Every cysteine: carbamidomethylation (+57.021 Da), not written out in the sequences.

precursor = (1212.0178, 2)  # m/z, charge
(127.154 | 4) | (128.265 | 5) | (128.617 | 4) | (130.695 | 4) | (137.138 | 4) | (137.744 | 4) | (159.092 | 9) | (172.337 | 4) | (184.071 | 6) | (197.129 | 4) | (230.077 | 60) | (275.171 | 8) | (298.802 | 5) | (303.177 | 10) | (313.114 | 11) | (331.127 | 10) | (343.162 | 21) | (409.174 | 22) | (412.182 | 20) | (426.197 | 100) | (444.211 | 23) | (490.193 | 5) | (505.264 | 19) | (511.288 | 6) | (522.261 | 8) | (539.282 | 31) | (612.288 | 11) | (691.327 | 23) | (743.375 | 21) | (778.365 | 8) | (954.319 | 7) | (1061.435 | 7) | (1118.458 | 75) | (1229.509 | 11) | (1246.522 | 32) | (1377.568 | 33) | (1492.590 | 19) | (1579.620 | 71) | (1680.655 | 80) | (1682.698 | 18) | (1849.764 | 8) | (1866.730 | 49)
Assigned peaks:
* 275.171 = y_2
* 505.264 = y_4
* 691.327 = y_6
* 778.365 = y_7
* 1061.435 = y_10
* 1118.458 = y_11
* 1246.522 = y_12
* 1377.568 = y_13
* 1492.590 = y_14
* 1579.620 = y_15
* 1680.655 = y_16
* 1866.730 = y_17
* 230.077 = b_2
* 343.162 = b_3
* 444.211 = b_4
* 743.375 = b_6
* 1229.509 = y_12-NH3
* 426.197 = b_4-H2O
* 539.282 = b_5-H2O
* 331.127 = int. GESG
* 490.193 = int. WTSD
* 159.092 = imm W
Call: DNLTLWTSDMQGD(-h2o)GESGETEQK (0.65) or DNLTLWTSDMQGDGE(-h2o)SGETEQK (0.20)
Same sequence; the site is what is uncertain.
Precursor neutral mass: 2422.021 Da

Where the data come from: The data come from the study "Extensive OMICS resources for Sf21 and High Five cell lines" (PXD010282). Species listed for the study: Spodoptera frugiperda and Trichoplusia ni. The sample: strain: High Five; material: cells; extract: tryptic peptides, high pH reversed-phase prefractionated; method: MaxQuant Andromeda peak list, HCD FTMS. The digesting enzyme was trypsin. Multiply charged fragments may be listed at their singly charged m/z, since the data were charge-deconvoluted.